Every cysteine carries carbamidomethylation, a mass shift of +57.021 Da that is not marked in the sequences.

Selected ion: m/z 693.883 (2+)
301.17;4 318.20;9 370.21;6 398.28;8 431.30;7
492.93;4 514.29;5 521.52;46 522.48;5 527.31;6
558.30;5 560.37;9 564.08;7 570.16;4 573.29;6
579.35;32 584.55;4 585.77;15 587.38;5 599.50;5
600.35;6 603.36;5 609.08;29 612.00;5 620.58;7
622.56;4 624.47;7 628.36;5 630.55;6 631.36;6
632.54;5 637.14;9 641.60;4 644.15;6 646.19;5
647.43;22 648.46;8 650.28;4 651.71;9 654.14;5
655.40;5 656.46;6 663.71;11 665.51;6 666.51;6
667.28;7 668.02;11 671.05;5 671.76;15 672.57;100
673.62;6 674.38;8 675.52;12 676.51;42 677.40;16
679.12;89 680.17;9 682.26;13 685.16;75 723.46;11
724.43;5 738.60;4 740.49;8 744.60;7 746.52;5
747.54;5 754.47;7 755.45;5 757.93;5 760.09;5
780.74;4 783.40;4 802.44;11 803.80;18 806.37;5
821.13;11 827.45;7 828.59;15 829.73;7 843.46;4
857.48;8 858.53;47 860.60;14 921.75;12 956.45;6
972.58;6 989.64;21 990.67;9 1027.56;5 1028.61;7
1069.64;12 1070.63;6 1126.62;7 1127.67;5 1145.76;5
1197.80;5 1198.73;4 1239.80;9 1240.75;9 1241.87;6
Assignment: GLAGVENVSELK[Carbamyl]K (confidence 90%)
Monoisotopic mass: 1385.7514 Da; Explained intensity: 26%; Backbone bonds with an ion: 10 of 12; Species: Mus musculus; Order not shown by the fragments: G1-L2, G4-V5
Ions assigned:
318.20: y2
398.28: b5
431.30: y3
527.31: b6
560.37: y4
609.08: y11^2+
624.47: b7-17
647.43: y5
648.46: y5 isotope
685.16: p-18^2+
723.46: b8-17
724.43: b8-17 isotope
740.49: b8
746.52: y6
827.45: b9
860.60: y7
956.45: b10
972.58: y8-17
989.64: y8
990.67: y8 isotope
1069.64: b11
1145.76: y10
1240.75: b12
1241.87: b12 isotope

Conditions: The material is from Mus musculus. Conditions of this sample: strain: C57BL/6J; material: soleus muscle; treatment: hypergravity. Enzyme: trypsin. MS used: LTQ Orbitrap Elite. Fragment masses are of low resolution, good to about 0.5 m/z.